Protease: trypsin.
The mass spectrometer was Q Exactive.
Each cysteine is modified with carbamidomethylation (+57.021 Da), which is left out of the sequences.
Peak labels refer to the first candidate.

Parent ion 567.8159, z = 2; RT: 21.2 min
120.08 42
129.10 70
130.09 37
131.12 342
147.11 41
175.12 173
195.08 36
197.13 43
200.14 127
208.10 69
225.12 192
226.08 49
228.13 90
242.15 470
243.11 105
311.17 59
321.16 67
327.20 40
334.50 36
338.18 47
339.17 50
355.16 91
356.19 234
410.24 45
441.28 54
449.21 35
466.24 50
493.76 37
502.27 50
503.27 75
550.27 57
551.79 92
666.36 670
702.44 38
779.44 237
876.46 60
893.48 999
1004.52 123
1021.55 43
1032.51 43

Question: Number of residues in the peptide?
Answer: It has 9 residues.

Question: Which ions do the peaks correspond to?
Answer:
175.12	y1
338.18	y2
466.24	y3
666.36	y5
779.44	y6
893.48	y7
1021.55	y8
242.15	b2
356.19	b3
321.16	y2-NH3
449.21	y3-NH3
550.27	y4-NH3
876.46	y7-NH3
1004.52	y8-NH3
502.27	y8-H2O++
225.12	b2-NH3
339.17	b3-NH3
200.14	internal NI-CO
228.13	internal NI
243.11	internal QN
327.20	internal NIV

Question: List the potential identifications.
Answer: LQNIVTQYR 99%

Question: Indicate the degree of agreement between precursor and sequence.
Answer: The calculated m/z comes out at 567.8169, for an error of -1.8 ppm.

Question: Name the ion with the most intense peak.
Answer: The identity of the m/z 893.48 peak is y7: the last 7 residues (NIVTQYR), charge 1+.